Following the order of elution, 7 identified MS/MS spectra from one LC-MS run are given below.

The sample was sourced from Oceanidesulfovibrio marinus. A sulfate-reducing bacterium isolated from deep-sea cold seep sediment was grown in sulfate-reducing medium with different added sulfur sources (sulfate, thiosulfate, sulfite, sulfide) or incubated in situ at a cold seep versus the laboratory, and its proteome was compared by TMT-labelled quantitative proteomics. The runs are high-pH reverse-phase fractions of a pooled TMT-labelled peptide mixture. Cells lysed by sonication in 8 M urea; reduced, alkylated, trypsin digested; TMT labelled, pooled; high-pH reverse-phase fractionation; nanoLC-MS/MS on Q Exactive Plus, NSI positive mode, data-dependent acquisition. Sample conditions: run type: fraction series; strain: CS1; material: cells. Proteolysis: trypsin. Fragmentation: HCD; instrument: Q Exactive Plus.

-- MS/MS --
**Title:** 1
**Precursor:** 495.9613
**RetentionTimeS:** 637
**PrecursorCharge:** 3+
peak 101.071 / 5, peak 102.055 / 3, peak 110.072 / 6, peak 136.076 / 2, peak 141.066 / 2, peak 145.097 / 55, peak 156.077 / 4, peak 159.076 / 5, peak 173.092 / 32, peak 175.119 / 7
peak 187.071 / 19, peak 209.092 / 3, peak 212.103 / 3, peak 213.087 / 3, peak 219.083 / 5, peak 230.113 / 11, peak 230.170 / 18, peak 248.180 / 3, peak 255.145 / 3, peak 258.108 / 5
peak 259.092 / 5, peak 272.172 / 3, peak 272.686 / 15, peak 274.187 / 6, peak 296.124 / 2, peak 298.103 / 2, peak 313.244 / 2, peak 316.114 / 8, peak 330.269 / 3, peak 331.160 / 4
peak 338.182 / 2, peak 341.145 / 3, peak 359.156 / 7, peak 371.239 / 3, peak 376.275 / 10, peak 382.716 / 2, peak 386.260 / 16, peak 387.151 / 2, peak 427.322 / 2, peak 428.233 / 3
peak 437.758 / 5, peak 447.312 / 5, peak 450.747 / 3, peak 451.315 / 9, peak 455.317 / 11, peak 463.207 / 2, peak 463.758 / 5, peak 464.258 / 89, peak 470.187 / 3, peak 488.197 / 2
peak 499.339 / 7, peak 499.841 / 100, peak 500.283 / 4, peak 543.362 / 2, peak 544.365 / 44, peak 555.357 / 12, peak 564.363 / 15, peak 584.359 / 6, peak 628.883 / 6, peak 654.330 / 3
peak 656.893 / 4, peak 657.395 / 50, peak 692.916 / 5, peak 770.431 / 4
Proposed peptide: TAGEEPK(+229.16)PAK(+229.16) (secure, 99%)
Fragment matches:
- E immonium, 102.055
- a2, 145.097
- int. GE-CO, 159.076
- b2, 173.092
- int. GE, 187.071
- b3-H2O, 212.103
- b3, 230.113
- tag ion, 230.170
- int. AGE, 258.108
- int. EE, 259.092
- y3 2+, 272.686
- int. GEE-H2O, 298.103
- int. GEE, 316.114
- a4, 331.160
- b4-H2O, 341.145
- b4, 359.156
- y1, 376.275
- int. AGEE, 387.151
- int. PK(+229.16)-CO, 427.322
- y2, 447.312
- y4 2+, 451.315
- int. PK(+229.16), 455.317
- b5-H2O, 470.187
- b5, 488.197
- y5 2+, 499.841
- y3, 544.365
- y6-H2O 2+, 555.357
- y6 2+, 564.363
- int. EPK(+229.16), 584.359
- y7 2+, 628.883
- y8 2+, 657.395
- y9 2+, 692.916

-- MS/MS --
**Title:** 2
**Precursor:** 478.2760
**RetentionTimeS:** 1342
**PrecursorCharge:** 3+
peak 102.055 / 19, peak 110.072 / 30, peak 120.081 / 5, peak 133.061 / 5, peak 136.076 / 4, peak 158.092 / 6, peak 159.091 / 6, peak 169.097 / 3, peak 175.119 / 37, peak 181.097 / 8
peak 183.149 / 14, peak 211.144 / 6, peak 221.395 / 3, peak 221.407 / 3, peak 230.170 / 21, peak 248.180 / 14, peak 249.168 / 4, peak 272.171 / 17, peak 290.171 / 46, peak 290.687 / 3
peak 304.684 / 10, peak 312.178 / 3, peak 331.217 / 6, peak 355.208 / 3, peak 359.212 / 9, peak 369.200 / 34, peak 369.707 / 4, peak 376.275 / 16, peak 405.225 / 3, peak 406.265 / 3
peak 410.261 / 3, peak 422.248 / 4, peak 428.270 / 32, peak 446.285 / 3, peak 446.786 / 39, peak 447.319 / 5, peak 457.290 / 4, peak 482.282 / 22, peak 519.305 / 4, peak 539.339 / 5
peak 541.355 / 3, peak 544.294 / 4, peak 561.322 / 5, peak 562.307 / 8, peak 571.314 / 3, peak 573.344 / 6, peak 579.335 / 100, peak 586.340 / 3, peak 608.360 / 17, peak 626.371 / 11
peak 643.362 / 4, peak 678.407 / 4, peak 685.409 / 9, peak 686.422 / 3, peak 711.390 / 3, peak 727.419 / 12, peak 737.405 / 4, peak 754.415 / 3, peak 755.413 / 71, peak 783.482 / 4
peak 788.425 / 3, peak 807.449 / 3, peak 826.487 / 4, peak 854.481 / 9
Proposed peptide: (+229.16)-PTPTEVPLGHR (secure, 99%)
Fragment matches:
- E immonium, 102.055
- H immonium, 110.072
- y1-NH3, 158.092
- y1, 175.119
- int. PL-CO, 183.149
- int. PL, 211.144
- tag ion, 230.170
- y5 2+, 290.171
- y2, 312.178
- y3, 369.200
- int. PLGH, 405.225
- b2-H2O, 410.261
- b2, 428.270
- y4, 482.282
- y5-NH3, 562.307
- y5, 579.335
- b4-H2O, 608.360
- b4, 626.371
- y6, 678.407
- a5, 727.419
- b5-H2O, 737.405
- b5, 755.413
- y7, 807.449
- a6, 826.487
- b6, 854.481

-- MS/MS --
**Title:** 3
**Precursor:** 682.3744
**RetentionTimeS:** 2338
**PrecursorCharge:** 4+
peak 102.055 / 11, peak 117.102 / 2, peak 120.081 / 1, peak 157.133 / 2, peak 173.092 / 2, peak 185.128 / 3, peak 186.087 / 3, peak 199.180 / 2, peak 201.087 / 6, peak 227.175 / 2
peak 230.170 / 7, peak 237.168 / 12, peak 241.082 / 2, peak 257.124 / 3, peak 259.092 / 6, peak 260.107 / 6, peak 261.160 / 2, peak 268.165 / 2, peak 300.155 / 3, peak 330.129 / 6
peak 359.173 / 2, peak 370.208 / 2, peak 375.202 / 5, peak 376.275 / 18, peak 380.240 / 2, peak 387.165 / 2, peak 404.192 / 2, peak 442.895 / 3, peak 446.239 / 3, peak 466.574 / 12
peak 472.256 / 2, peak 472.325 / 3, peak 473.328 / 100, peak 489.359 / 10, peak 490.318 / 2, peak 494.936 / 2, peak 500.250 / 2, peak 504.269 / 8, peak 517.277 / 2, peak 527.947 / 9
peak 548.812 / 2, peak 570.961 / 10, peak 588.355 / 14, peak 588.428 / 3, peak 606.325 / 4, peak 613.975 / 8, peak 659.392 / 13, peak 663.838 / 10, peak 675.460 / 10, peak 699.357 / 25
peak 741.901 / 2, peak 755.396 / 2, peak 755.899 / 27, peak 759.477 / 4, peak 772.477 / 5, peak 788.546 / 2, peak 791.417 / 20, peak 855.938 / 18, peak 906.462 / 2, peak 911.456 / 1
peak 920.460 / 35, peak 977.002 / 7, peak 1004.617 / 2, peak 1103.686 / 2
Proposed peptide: (+229.16)-GK(+229.16)DHAEDDALAEELLADPK(+229.16) selected as M+2 (secure, 99%)
Fragment matches:
- E immonium, 102.055
- int. AL-CO, 157.133
- int. AE-CO, 173.092
- int. AL, 185.128
- int. LL-CO, 199.180
- int. AE, 201.087
- int. LL, 227.175
- tag ion, 230.170
- y2 2+, 237.168
- int. EE-H2O, 241.082
- int. EE, 259.092
- int. DAL, 300.155
- int. AEE, 330.129
- y1, 376.275
- b3 2+, 380.240
- b8 3+, 442.895
- b9 3+, 466.574
- y2, 473.328
- b10 3+, 504.269
- b11 3+, 527.947
- b6 2+, 548.812
- b12 3+, 570.961
- y3, 588.355
- b7 2+, 606.325
- b13 3+, 613.975
- y4, 659.392
- b8 2+, 663.838
- b9 2+, 699.357
- b10 2+, 755.899
- b3, 759.477
- y5, 772.477
- b11 2+, 791.417
- b12 2+, 855.938
- y15-NH3 2+, 906.462
- b13-H2O 2+, 911.456
- b13 2+, 920.460
- b14 2+, 977.002

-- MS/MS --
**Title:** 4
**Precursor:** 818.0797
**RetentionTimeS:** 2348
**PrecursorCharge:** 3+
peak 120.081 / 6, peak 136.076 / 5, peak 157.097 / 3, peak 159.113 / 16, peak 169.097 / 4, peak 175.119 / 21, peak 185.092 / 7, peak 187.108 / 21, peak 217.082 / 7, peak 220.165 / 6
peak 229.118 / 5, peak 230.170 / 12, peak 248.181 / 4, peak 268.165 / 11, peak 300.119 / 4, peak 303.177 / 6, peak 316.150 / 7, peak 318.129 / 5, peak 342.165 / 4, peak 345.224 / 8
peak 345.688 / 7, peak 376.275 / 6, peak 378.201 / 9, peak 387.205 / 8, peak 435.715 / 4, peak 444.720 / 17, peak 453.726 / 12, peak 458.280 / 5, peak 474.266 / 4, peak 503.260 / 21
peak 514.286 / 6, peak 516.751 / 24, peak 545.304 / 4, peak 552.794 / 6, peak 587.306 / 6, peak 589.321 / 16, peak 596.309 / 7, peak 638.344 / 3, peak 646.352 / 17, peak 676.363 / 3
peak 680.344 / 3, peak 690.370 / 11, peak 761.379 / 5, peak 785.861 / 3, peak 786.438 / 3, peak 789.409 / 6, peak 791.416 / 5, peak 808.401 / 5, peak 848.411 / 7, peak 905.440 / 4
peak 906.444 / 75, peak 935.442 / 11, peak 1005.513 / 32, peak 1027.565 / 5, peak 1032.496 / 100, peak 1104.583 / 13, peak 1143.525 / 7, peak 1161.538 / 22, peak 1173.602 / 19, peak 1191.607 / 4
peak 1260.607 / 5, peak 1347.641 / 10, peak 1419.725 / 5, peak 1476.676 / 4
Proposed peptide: (+229.16)-DIMTTDVVSVEPSSDTAEAVR selected as M+1 (secure, 99%)
Fragment matches:
- int. PS-CO, 157.097
- int. VS-CO, 159.113
- int. VS-H2O, 169.097
- y1, 175.119
- int. PS, 185.092
- int. VS, 187.108
- int. TD, 217.082
- int. VE, 229.118
- tag ion, 230.170
- int. TTD-H2O, 300.119
- int. TDV, 316.150
- int. TTD, 318.129
- y3, 345.224
- b2, 458.280
- y4, 474.266
- y10 2+, 516.751
- y5, 545.304
- b3, 589.321
- y6, 646.352
- b4, 690.370
- y7, 761.379
- b5, 791.416
- y8, 848.411
- b6, 906.444
- y9, 935.442
- b7, 1005.513
- y10, 1032.496
- b8, 1104.583
- y11-H2O, 1143.525
- y11, 1161.538
- b9-H2O, 1173.602
- b9, 1191.607
- y12, 1260.607
- y13, 1347.641
- b11, 1419.725

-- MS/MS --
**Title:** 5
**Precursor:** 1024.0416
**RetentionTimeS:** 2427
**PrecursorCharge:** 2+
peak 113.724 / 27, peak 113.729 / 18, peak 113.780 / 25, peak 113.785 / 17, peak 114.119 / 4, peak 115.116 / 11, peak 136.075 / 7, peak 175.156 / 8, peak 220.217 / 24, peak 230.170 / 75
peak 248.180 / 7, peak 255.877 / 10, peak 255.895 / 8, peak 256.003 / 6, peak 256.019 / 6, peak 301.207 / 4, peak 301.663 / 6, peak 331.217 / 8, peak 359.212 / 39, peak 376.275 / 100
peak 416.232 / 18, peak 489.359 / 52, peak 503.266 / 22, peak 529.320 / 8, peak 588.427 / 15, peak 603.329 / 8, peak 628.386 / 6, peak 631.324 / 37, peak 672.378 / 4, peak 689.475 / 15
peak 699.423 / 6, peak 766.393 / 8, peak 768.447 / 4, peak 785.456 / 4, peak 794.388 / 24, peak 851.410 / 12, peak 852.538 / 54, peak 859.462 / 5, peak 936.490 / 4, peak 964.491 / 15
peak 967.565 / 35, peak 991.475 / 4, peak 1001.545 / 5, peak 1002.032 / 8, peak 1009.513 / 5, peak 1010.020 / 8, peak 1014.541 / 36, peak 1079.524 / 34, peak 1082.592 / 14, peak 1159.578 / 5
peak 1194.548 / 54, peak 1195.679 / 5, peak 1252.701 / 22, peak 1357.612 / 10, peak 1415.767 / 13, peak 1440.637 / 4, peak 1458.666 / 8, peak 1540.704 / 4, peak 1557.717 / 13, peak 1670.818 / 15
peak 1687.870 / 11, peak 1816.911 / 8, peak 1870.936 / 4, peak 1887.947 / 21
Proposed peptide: (+229.16)-EGSQYGLDDYTVLK(+229.16) selected as M+1 (secure, 99%)
Fragment matches:
- Y immonium, 136.075
- tag ion, 230.170
- a1, 331.217
- b1, 359.212
- y1, 376.275
- b2, 416.232
- y2, 489.359
- b3, 503.266
- y3, 588.427
- a4, 603.329
- b4, 631.324
- y4, 689.475
- a5, 766.393
- b5, 794.388
- b6, 851.410
- y5, 852.538
- b7, 964.491
- y6, 967.565
- prec-H2O 2+, 1014.541
- b8, 1079.524
- y7, 1082.592
- b9, 1194.548
- y8, 1195.679
- y9, 1252.701
- b10, 1357.612
- y10, 1415.767
- b11-H2O, 1440.637
- b11, 1458.666
- b12-NH3, 1540.704
- b12, 1557.717
- b13, 1670.818
- y13, 1687.870

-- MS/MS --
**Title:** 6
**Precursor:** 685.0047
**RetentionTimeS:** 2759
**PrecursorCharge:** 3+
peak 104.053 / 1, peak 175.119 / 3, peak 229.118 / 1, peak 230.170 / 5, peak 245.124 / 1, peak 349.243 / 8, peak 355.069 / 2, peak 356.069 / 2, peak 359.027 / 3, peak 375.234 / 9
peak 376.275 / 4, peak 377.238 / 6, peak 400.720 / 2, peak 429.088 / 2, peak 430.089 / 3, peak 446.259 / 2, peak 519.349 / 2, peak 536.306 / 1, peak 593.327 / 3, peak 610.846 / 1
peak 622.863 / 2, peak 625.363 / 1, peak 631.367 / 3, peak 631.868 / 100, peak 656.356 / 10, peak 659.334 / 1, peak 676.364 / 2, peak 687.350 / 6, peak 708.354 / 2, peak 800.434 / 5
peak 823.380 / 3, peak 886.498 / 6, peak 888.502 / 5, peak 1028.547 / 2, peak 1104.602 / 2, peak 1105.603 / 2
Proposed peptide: (+229.16)-EVNDLLDAMDN(+0.98)GC(+57.02)K(+229.16) (probable, 90%)
Fragment matches:
- M immonium, 104.053
- tag ion, 230.170
- y1, 376.275
- y2, 536.306
- y3, 593.327
- b4, 687.350
- y4, 708.354
- b5, 800.434
- y5, 823.380
- b7, 1028.547

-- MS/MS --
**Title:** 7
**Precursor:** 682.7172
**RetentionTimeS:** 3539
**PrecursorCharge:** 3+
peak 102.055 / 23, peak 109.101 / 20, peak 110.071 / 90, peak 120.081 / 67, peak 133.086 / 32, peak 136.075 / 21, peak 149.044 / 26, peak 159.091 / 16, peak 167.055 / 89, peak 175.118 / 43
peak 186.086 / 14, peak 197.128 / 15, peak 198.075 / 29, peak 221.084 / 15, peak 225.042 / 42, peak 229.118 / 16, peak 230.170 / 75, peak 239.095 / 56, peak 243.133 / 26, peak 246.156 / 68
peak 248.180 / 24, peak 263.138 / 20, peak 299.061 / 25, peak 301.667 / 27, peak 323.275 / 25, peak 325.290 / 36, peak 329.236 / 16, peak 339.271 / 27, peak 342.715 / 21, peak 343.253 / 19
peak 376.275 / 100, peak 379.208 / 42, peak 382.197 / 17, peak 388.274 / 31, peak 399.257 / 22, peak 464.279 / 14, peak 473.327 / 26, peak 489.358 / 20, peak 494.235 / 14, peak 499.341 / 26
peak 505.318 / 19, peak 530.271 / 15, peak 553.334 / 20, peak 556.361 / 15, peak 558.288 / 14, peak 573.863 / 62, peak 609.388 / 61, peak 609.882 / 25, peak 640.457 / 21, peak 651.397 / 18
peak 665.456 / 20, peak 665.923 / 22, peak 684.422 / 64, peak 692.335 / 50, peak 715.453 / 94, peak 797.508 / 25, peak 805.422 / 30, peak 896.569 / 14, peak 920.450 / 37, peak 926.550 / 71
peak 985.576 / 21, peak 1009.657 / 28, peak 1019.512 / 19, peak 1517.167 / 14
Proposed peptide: (+229.16)-VGIGQLEVVDLSMLDAR selected as M+2 (secure, 99%)
Fragment matches:
- E immonium, 102.055
- y1, 175.118
- tag ion, 230.170
- y2, 246.156
- b1, 329.236
- b3, 499.341
- b4, 556.361
- b5, 684.422
- y6, 692.335
- b6, 797.508
- y7, 805.422
- y8, 920.450
- b7, 926.550
- y9, 1019.512